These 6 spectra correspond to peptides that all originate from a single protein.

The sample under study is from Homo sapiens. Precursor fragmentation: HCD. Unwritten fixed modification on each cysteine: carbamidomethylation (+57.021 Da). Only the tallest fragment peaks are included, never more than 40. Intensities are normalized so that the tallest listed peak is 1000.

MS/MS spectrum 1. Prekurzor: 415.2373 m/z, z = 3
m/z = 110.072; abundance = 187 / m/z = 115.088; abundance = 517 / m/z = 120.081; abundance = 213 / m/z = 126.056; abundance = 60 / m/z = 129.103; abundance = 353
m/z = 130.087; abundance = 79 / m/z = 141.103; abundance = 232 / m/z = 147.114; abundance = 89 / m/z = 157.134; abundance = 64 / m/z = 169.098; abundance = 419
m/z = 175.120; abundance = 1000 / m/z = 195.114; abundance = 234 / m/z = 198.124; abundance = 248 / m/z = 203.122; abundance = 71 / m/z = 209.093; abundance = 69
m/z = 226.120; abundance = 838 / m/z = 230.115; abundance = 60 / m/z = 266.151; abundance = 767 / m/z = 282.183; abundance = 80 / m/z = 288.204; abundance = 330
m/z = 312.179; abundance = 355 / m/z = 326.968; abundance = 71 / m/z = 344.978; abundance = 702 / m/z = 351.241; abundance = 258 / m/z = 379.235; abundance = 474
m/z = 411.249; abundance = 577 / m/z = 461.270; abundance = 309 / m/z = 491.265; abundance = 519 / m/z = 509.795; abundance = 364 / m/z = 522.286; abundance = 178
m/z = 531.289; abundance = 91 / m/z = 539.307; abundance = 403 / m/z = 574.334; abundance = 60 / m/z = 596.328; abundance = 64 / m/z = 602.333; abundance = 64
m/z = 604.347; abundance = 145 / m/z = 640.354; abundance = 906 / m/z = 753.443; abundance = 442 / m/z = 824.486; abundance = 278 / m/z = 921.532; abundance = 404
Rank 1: PQPPAITQVHR
Conf.: firm
Other contenders: none close
What each peak is: 175.120 -> y1, 640.354 -> y5, 226.120 -> b2, 266.151 -> internal-PPA, 411.249 -> y3, 491.265 -> b5, 379.235 -> internal-PPAI, 753.443 -> y6, 169.098 -> internal-PA, 921.532 -> y8, 539.307 -> y4, 509.795 -> y9++, 312.179 -> y2, 461.270 -> y8++, 824.486 -> y7, 198.124 -> a2, 195.114 -> internal-PP, 141.103 -> internal-PA-CO, 110.072 -> imm. H, 522.286 -> y4-NH3, 604.347 -> b6, 282.183 -> internal-PAI, 209.093 -> b2-NH3, 230.115 -> internal-TQ

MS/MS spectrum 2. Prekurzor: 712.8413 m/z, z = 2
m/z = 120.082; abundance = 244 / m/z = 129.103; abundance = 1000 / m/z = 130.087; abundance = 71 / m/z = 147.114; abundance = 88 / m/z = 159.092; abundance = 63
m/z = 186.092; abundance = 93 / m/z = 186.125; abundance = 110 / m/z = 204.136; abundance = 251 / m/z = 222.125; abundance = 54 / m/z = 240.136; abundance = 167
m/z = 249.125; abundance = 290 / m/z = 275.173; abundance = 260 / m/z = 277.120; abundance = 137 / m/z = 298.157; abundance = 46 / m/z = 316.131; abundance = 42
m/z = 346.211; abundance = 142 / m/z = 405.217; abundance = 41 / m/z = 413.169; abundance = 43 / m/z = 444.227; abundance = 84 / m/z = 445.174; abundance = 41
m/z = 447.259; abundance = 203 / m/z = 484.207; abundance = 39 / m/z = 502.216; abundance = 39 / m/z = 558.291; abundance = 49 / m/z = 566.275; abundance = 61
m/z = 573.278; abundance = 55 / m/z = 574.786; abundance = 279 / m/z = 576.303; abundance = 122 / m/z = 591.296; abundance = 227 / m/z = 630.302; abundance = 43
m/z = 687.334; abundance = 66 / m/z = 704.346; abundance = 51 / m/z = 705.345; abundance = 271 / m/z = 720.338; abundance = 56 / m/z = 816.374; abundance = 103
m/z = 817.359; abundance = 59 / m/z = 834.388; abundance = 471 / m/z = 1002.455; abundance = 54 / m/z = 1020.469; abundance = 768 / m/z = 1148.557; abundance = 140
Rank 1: FEKWEQ[+0.9840]ETAAGK
Conf.: firm
Other contenders: none close
What each peak is: 129.103 -> y1-H2O, 1020.469 -> y9, 834.388 -> y8, 249.125 -> a2, 574.786 -> y10++, 705.345 -> y7, 275.173 -> y3, 204.136 -> y2, 120.082 -> imm. F, 591.296 -> b4, 447.259 -> y5, 346.211 -> y4, 1148.557 -> y10, 277.120 -> b2, 576.303 -> y6, 186.125 -> y2-H2O, 816.374 -> y8-H2O, 147.114 -> y1, 444.227 -> internal-EKW, 130.087 -> y1-NH3, 687.334 -> y7-H2O, 159.092 -> imm. W, 566.275 -> y10-NH3++, 817.359 -> y8-NH3, 720.338 -> b5, 1002.455 -> y9-H2O, 558.291 -> y6-H2O, 630.302 -> y11-H2O++, 316.131 -> internal-WE, 405.217 -> b3, 445.174 -> internal-WEQ[+0.9840]

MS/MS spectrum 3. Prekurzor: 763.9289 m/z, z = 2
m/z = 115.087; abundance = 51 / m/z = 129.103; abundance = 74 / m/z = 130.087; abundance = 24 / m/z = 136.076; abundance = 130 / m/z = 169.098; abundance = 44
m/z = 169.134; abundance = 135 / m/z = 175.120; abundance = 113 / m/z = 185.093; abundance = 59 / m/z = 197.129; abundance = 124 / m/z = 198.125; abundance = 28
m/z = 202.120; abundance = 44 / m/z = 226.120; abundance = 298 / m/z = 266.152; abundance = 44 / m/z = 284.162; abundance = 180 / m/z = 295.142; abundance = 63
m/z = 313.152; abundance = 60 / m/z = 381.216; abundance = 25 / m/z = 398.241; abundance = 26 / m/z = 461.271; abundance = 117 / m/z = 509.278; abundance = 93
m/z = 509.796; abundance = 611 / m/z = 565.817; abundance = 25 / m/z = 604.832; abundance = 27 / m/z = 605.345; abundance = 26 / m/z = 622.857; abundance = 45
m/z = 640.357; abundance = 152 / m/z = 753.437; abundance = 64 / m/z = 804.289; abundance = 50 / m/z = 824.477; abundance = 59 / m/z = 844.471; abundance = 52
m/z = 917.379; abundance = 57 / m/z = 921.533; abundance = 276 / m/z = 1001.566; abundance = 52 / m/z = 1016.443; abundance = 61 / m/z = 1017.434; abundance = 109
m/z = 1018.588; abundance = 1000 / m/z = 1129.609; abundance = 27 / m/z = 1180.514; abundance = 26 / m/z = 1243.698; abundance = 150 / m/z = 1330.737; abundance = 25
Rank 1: PVSPQPPAITQVHR
Conf.: firm
Other contenders: none close
What each peak is: 1018.588 -> y9, 509.796 -> y9++, 226.120 -> internal-PQ, 921.533 -> y8, 284.162 -> b3, 640.357 -> y5, 1243.698 -> y11, 169.134 -> a2, 197.129 -> b2, 461.271 -> y8++, 175.120 -> y1, 509.278 -> b5, 753.437 -> y6, 295.142 -> internal-SPQ-H2O, 313.152 -> internal-SPQ, 185.093 -> internal-SP, 824.477 -> y7, 1001.566 -> y9-NH3, 169.098 -> internal-PA, 266.152 -> b3-H2O, 198.125 -> internal-PQ-CO, 1129.609 -> y10-NH3, 1330.737 -> y12, 381.216 -> b4

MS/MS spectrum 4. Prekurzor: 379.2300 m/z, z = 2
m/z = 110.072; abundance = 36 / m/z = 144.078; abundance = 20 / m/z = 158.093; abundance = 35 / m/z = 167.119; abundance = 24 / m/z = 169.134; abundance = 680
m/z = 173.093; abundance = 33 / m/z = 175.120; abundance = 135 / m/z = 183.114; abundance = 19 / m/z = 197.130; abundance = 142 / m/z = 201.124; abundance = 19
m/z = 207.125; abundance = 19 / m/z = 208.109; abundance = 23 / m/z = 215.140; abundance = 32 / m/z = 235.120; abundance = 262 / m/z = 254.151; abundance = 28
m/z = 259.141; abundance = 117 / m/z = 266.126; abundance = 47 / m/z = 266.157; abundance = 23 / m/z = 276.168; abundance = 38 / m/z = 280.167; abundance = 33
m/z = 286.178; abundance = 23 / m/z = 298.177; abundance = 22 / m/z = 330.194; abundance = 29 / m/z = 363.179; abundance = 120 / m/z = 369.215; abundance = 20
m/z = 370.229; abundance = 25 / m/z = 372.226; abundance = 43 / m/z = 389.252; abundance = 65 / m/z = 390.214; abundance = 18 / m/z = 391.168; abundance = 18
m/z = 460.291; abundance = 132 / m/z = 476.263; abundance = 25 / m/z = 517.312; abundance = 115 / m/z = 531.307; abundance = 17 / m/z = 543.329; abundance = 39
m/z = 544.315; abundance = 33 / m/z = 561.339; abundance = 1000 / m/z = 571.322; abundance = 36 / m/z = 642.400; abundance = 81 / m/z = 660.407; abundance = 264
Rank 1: PVTAITR
Conf.: good
Other contenders: none close
What each peak is: 561.339 -> y5, 169.134 -> a2, 660.407 -> y6, 197.130 -> b2, 175.120 -> y1, 460.291 -> y4, 259.141 -> y2-NH3, 642.400 -> y6-H2O, 389.252 -> y3, 372.226 -> y3-NH3, 543.329 -> y5-H2O, 276.168 -> y2, 158.093 -> y1-NH3, 280.167 -> b3-H2O, 544.315 -> y5-NH3, 173.093 -> internal-TA, 215.140 -> internal-IT, 370.229 -> precursor-H2O++, 286.178 -> internal-TAI, 298.177 -> b3, 369.215 -> b4, 183.114 -> internal-VT-H2O, 201.124 -> internal-VT

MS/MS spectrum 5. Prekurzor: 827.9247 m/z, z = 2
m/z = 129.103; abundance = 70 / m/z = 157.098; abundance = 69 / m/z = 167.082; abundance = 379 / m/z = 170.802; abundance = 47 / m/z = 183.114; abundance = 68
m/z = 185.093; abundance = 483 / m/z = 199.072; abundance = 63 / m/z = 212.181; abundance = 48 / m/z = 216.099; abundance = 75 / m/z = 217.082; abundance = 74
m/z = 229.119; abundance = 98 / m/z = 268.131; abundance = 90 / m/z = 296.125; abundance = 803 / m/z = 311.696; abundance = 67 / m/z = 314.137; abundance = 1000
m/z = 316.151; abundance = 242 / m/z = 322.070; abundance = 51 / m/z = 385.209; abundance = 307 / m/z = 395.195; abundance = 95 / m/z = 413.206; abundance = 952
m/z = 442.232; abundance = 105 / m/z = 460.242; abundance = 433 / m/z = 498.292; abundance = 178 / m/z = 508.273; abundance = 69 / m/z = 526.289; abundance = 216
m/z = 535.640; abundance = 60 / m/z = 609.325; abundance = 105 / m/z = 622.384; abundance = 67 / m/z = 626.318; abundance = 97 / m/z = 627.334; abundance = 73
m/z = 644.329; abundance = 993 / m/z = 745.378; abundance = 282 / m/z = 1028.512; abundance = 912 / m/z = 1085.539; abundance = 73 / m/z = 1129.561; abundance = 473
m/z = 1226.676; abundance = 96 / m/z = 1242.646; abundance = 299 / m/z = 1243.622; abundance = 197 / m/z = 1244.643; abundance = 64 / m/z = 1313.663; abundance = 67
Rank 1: PSEVITPWTPSPSEK
Conf.: firm
Other contenders: none close
What each peak is: 314.137 -> b3, 644.329 -> y6, 413.206 -> b4, 1028.512 -> y9, 296.125 -> b3-H2O, 185.093 -> b2, 1129.561 -> y10, 460.242 -> y4, 167.082 -> b2-H2O, 385.209 -> a4, 1242.646 -> y11, 745.378 -> y7, 316.151 -> internal-SEV, 526.289 -> b5, 498.292 -> a5, 609.325 -> b6-H2O, 442.232 -> y4-H2O, 229.119 -> internal-EV, 626.318 -> y6-H2O, 395.195 -> b4-H2O, 217.082 -> internal-SE, 627.334 -> b6, 129.103 -> y1-H2O, 157.098 -> a2, 199.072 -> internal-SE-H2O

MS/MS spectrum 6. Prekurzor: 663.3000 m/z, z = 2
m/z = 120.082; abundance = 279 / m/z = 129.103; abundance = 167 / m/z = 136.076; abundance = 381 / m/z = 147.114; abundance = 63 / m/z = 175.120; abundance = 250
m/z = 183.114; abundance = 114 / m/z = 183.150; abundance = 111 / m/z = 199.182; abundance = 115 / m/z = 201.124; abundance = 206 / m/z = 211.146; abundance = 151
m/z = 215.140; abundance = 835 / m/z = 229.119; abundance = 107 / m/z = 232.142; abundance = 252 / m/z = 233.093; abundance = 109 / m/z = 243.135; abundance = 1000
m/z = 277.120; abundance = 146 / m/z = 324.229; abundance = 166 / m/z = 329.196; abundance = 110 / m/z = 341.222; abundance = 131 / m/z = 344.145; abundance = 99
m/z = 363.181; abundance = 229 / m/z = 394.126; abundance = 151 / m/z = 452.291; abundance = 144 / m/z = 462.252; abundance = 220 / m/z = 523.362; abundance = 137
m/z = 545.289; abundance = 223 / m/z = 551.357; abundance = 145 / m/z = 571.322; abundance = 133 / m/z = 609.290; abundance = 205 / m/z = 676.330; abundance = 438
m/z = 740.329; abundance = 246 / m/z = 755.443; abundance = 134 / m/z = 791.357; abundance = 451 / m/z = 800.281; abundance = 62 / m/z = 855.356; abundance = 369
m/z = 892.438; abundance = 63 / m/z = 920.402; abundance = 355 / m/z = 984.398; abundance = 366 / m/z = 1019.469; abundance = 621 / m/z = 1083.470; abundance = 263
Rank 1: IEVEDMM[+15.9949]VMGR
Conf.: good
Other contenders: none close
What each peak is: 243.135 -> b2, 215.140 -> a2, 1019.469 -> y9-CH4SO, 791.357 -> y7-CH4SO, 676.330 -> y6-CH4SO, 855.356 -> y7, 984.398 -> y8, 920.402 -> y8-CH4SO, 1083.470 -> y9, 232.142 -> y2, 175.120 -> y1, 740.329 -> y6, 363.181 -> y3, 545.289 -> y5-CH4SO, 462.252 -> y4, 201.124 -> internal-EV-CO, 609.290 -> y5, 229.119 -> internal-EV, 344.145 -> internal-VED

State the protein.
Smoothelin-like protein 2 (SMTNL2, Q2TAL5).

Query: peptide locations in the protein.
PVTAITR (196-202), PSEVITPWTPSPSEK (231-245), PVSPQPPAITQVHR (279-292), PQPPAITQVHR (282-292), FEKWEQETAAGK (319-330), IEVEDMMVMGR (429-439).

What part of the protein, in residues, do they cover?
59 of 461 residues covered (13%).